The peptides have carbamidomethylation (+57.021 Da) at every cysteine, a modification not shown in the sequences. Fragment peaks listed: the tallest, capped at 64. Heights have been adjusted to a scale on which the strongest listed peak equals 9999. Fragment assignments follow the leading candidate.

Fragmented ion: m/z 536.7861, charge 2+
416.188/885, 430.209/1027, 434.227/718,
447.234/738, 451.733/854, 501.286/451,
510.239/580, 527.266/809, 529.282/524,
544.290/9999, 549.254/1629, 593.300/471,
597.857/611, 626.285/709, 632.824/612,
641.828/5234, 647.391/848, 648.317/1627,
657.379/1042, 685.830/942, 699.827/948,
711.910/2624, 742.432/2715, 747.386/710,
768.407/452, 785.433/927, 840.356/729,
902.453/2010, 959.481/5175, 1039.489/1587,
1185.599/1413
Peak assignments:
m/z 447.234: y3
m/z 544.290: y4
m/z 742.432: y6
m/z 902.453: y7
m/z 451.733: y7++
m/z 959.481: y8
m/z 430.209: b4
m/z 529.282: b5
m/z 527.266: y4-NH3
m/z 501.286: a5
Likeliest peptide: LGCVVPWNK
Confidence: 0.99
Could also be: none close
Modified residues: only the fixed ones; Chemical formula: C49H77N13O12S; Theoretical neutral mass: 1071.5535 Da; Intensity explained: 49%; Precursor neutral mass: 1071.558 Da; Cleavage: one end was not made by the enzyme; Residues the ladder does not order: W7-K9

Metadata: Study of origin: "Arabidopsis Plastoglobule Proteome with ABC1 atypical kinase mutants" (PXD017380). Sample organism: Arabidopsis thaliana. Sample details: strain: Col-0; time: 2.5 weeks growth; medium: soil, 16 hour photoperiod. Digested with trypsin. MS instrument: Q Exactive.